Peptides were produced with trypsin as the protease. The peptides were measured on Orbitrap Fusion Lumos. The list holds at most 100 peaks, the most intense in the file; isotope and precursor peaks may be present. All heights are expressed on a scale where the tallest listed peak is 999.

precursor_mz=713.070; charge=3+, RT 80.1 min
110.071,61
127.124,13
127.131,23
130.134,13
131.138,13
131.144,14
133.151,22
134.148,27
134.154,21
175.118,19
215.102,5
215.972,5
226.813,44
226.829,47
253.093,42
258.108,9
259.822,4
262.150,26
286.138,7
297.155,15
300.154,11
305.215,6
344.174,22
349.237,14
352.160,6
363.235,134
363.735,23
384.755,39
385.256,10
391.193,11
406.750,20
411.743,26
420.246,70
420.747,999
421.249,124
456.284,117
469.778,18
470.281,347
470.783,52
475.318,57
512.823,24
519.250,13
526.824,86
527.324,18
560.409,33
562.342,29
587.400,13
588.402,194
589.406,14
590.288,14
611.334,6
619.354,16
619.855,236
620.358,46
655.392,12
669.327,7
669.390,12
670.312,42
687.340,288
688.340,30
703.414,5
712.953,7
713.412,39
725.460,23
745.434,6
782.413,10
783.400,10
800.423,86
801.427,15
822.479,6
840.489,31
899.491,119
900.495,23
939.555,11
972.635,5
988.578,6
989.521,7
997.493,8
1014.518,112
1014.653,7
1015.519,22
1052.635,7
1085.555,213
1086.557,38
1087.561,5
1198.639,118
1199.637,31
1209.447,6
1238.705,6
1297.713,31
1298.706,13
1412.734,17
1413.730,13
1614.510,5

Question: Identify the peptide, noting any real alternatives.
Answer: (+304.21)-LGIHDVIADVIPAQESR, almost certain

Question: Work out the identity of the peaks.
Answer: 110.071 = Imm-H, 127.124 = tag reporter, 127.131 = tag reporter, 130.134 = tag reporter, 131.138 = tag reporter, 131.144 = tag reporter, 133.151 = tag reporter, 134.148 = tag reporter, 134.154 = tag reporter, 175.118 = y1, 215.102 = int. DV, 253.093 = int. HD, 258.108 = int. QE, 262.150 = y2, 286.138 = int. ADV, 297.155 = int. PAQ, 300.154 = int. IAD, 305.215 = cleaved tag, 344.174 = y6(2+), 352.160 = int. HDV, 363.235 = b4(2+), 363.735 = b4(2+) M+1, 391.193 = y3, 411.743 = b5-H2O(2+), 420.747 = b5(2+), 421.249 = b5(2+) M+1, 470.281 = b6(2+), 470.783 = b6(2+) M+1, 475.318 = b2, 519.250 = y4, 526.824 = b7(2+), 527.324 = b7(2+) M+1, 560.409 = a3, 562.342 = b8(2+), 588.402 = b3, 589.406 = b3 M+1, 590.288 = y5, 619.855 = b9(2+), 620.358 = b9(2+) M+1, 669.327 = y6-H2O, 669.390 = b10(2+), 670.312 = y6-NH3, 687.340 = y6, 688.340 = y6 M+1, 725.460 = b4, 782.413 = y7-H2O, 783.400 = y7-NH3, 800.423 = y7, 801.427 = y7 M+1, 822.479 = b5-H2O, 840.489 = b5, 899.491 = y8, 900.495 = y8 M+1, 939.555 = b6, 997.493 = y9-NH3, 1014.518 = y9, 1015.519 = y9 M+1, 1052.635 = b7, 1085.555 = y10, 1086.557 = y10 M+1, 1087.561 = y10 M+2, 1198.639 = y11, 1199.637 = y11 M+1, 1238.705 = b9, 1297.713 = y12, 1298.706 = y12 M+1, 1412.734 = y13, 1413.730 = y13 M+1

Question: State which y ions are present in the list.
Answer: y1, y2, y3, y4, y5, y6, y7, y8, y9, y10, y11, y12 and y13.

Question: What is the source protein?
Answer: FHA domain-containing protein (Bd0472, Q6MQJ4), residues 83 to 99.

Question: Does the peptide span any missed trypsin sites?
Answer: No, none.

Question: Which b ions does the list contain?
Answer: b2, b3, b4, b5, b6, b7, b8, b9 and b10.